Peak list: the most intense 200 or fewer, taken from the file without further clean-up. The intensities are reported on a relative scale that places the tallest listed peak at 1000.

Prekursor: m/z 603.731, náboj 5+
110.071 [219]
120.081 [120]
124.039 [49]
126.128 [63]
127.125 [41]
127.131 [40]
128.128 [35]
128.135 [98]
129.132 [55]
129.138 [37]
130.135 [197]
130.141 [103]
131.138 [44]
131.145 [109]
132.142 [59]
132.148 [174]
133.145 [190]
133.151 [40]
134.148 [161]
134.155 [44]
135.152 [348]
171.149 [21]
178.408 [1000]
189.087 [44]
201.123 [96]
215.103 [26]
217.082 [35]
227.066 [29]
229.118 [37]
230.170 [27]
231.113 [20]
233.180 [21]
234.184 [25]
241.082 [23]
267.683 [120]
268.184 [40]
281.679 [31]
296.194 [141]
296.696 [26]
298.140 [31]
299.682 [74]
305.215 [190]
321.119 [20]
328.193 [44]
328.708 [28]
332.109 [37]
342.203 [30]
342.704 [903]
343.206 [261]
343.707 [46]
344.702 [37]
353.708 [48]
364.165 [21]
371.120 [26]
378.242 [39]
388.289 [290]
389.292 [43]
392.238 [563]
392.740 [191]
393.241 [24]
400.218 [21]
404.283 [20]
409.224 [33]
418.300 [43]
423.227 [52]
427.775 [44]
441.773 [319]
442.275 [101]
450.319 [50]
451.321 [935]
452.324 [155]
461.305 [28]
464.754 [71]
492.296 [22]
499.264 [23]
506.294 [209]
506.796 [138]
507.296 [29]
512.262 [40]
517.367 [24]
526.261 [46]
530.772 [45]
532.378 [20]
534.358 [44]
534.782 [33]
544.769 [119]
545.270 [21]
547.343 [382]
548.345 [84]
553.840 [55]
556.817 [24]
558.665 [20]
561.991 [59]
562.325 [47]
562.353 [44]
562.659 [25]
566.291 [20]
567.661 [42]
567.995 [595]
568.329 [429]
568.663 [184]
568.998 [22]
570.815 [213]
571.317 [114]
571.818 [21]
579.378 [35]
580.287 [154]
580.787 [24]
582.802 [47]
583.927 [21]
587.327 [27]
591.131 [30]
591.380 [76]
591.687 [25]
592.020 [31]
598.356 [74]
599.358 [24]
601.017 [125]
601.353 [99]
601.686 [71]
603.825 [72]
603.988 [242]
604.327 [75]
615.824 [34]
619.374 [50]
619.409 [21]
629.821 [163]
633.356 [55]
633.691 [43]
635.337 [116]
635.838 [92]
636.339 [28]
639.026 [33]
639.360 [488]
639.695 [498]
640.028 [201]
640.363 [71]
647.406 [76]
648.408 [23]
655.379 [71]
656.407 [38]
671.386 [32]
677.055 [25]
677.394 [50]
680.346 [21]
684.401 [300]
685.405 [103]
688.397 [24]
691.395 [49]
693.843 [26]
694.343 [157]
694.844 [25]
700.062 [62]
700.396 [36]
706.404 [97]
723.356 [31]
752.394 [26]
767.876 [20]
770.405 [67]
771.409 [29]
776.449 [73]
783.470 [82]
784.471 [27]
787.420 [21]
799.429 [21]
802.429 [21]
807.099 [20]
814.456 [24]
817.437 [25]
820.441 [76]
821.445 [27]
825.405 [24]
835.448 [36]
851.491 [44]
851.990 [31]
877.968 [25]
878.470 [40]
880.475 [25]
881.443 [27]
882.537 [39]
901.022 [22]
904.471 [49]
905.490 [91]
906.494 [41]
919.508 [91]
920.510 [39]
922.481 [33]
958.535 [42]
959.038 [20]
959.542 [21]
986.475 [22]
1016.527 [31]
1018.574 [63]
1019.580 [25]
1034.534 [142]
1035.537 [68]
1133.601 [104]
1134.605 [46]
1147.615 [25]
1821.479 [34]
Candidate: [TMTpro]-LEHVVEEEK[TMTpro]VDISEDGM[Oxidation]K[TMTpro] - 99%
Chemical formula: C112[13C]21H219N25[15N]6O44S
Theoretical neutral mass: 3013.6100 Da
Bond coverage: 16 of 17
Protein: Replication factor C subunit 5 (RFC5, P40937)
Position in protein: 186-203
Protein's organism: Homo sapiens
Residues the ladder does not order: S13-E14
Fragment annotation: 110.071 -> immonium H, 126.128 -> reporter, 127.125 -> reporter, 127.131 -> reporter, 128.128 -> reporter, 128.135 -> reporter, 129.132 -> reporter, 129.138 -> reporter, 130.135 -> reporter, 130.141 -> reporter, 131.138 -> reporter, 131.145 -> reporter, 132.142 -> reporter, 132.148 -> reporter, 133.145 -> reporter, 133.151 -> reporter, 134.148 -> reporter, 134.155 -> reporter, 135.152 -> reporter, 189.087 -> int SE-CO, 201.123 -> int IS, 215.103 -> int VD, 217.082 -> int SE, 229.118 -> int VE, 267.683 -> y2-CH4SO++, 268.184 -> y2-CH4SO++ 13C, 296.194 -> y3-CH4SO++, 296.696 -> y3-CH4SO++ 13C, 299.682 -> y2++, 305.215 -> tag ion, 328.193 -> y3++, 332.109 -> int SED, 342.704 -> b3++, 343.206 -> b3++ 13C, 343.707 -> b3++ 13C2, 392.238 -> b4++, 392.740 -> b4++ 13C, 393.241 -> b4++ 13C2, 418.300 -> b1, 441.773 -> b5++, 442.275 -> b5++ 13C, 451.321 -> y1, 452.324 -> y1 13C, 506.294 -> b6++, 506.796 -> b6++ 13C, 507.296 -> b6++ 13C2, 532.378 -> int K[TMTpro]V, 534.358 -> y2-CH4SO, 547.343 -> b2, 548.345 -> b2 13C, 562.353 -> int EK[TMTpro], 567.995 -> b9+++, 568.329 -> b9+++ 13C, 568.663 -> b9+++ 13C2, 568.998 -> b9+++ 13C3, 570.815 -> b7++, 571.317 -> b7++ 13C, 571.818 -> b7++ 13C2, 591.380 -> y3-CH4SO, 598.356 -> y2, 599.358 -> y2 13C, 601.017 -> b10+++, 601.353 -> b10+++ 13C, 601.686 -> b10+++ 13C2, 635.337 -> b8++, 635.838 -> b8++ 13C, 636.339 -> b8++ 13C2, 639.360 -> b11+++, 639.695 -> b11+++ 13C, 640.028 -> b11+++ 13C2, 640.363 -> b11+++ 13C3, 647.406 -> int K[TMTpro]VD, 648.408 -> int K[TMTpro]VD 13C, 655.379 -> y3, 656.407 -> a3, 677.055 -> b12+++, 677.394 -> b12+++ 13C, 684.401 -> b3, 685.405 -> b3 13C, 691.395 -> int EEK[TMTpro], 706.404 -> y4-CH4SO, 752.394 -> y4-H2O, 770.405 -> y4, 771.409 -> y4 13C, 776.449 -> int EK[TMTpro]VD, 783.470 -> b4, 784.471 -> b4 13C, 787.420 -> b15+++, 820.441 -> int EEEK[TMTpro], 821.445 -> int EEEK[TMTpro] 13C, 835.448 -> y5-CH4SO, 851.491 -> b9++, 851.990 -> b9++ 13C, 881.443 -> y5-H2O, 882.537 -> b5, 901.022 -> b10++, 922.481 -> y6-CH4SO, 958.535 -> b11++, 959.038 -> b11++ 13C, 959.542 -> b11++ 13C2, 986.475 -> y6

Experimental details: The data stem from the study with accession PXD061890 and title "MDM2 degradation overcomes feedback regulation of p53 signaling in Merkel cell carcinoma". Organism: Homo sapiens. Cells lysed in 8 M urea/EPPS, reduced (TCEP), alkylated (iodoacetamide), methanol-chloroform precipitated, trypsin digested, TMT labelled and fractionated; analysed on Orbitrap Fusion Lumos. Enzymatic digestion was performed using trypsin. Acquired on Orbitrap Fusion Lumos with HCD.